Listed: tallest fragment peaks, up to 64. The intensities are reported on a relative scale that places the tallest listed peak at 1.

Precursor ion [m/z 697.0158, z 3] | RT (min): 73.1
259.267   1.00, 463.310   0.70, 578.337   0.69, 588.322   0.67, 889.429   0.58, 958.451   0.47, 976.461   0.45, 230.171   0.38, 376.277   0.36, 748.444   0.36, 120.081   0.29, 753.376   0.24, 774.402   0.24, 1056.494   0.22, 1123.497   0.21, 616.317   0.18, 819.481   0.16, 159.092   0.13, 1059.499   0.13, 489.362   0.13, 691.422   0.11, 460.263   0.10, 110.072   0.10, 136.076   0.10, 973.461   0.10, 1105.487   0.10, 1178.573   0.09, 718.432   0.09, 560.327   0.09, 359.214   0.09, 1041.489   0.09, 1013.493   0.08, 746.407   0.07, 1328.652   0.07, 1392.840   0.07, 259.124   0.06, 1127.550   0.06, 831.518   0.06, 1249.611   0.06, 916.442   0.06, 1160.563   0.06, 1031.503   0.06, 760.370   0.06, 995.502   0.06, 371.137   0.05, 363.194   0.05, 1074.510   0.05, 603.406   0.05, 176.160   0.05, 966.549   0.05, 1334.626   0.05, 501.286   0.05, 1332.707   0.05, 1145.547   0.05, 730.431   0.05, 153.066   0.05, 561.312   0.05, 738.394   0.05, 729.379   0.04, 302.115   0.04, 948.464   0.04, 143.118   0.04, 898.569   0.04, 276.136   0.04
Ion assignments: y1 = 376.277; y2 = 463.310; y3 = 578.337; y4 = 691.422; y5 = 748.444; y6 = 819.481; y7 = 966.549; b1 = 359.214; b2 = 460.263; b3 = 588.322; b4 = 774.402; b5 = 889.429; b6 = 976.461; b7 = 1123.497; y3-17 = 561.312; y5-18 = 730.431; b6-18 = 958.451; b7-64 = 1059.499; b7-18 = 1105.487; b10-64 = 1334.626; a3 = 560.327; a4 = 746.407; a6 = 948.464; FAG internal = 276.136; WD internal = 302.115; immonium F = 120.081; immonium W = 159.092; whole tag = 230.171
Suggested sequence: [TMT6plex]-ETQWDSM[Oxidation]FAGLN[Deamidated]SK[TMT6plex] (secure, 99%)
PTMs: a TMT 6/10/11-plex tag on the N-terminus, oxidation on M7, deamidation on N12 and a TMT 6/10/11-plex tag on K14
Intensity explained: 64%
Cleavages seen: 13 of 13
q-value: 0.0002
Organism: Bacillus subtilis
Residues whose order the peaks leave open: none

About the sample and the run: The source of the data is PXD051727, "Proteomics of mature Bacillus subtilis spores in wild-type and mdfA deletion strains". The sample material stems from Bacillus subtilis PY79. Sample details: strain: PY79; material: mature spores; extract: high pH reversed-phase peptide fraction; fraction: 3. Digestion was done with trypsin. MS used: Orbitrap Fusion.